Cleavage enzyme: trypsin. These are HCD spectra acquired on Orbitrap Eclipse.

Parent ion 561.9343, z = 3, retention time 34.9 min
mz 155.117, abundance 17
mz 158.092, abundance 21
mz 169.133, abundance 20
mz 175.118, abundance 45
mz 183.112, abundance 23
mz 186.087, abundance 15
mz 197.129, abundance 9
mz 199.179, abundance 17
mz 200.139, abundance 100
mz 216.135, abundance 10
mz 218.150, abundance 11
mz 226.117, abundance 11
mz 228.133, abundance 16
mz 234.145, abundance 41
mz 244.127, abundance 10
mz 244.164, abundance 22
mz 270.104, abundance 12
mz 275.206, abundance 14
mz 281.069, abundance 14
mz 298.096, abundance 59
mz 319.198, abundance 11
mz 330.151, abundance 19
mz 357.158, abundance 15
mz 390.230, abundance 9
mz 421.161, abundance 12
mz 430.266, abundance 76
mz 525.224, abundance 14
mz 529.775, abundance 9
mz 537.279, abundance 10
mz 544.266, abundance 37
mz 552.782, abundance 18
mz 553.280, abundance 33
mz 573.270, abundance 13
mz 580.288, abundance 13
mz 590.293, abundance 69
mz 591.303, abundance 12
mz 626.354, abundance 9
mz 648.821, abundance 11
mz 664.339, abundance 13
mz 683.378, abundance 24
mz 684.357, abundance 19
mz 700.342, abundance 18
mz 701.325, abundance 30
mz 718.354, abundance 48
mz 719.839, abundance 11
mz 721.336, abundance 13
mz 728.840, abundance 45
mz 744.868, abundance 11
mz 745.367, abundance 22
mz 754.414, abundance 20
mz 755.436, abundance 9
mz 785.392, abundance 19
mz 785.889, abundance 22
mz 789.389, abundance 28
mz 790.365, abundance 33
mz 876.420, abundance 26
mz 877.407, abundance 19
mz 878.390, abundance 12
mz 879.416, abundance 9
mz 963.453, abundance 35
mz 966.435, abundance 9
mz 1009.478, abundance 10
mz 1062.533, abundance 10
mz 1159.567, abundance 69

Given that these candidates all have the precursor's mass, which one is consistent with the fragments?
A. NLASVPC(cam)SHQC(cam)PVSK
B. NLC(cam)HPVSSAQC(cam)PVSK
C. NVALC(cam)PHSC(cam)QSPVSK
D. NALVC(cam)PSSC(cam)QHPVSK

B

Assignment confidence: confident, 99%
Assignments: int PV-28 (169.13), int PV (197.13), a2 (200.14), y2-18 (216.14), b2 (228.13), y2 (234.15), int C(cam)H (298.10), int C(cam)PV (357.16), y4 (430.27), b4 (525.22), y5-17 (573.27), y11(2+) (580.29), y5 (590.29), y12(2+) (648.82), y6-18 (700.34), y6-17 (701.33), y6 (718.35), y13-18(2+) (719.84), b6 (721.34), y13(2+) (728.84), y14(2+) (785.39), y14(2+) isotope (785.89), y7 (789.39), b7-18 (790.37), y8 (876.42), b8-18 (877.41), b8-17 (878.39), y9 (963.45), b9 (966.44), y10 (1062.53), y11 (1159.57)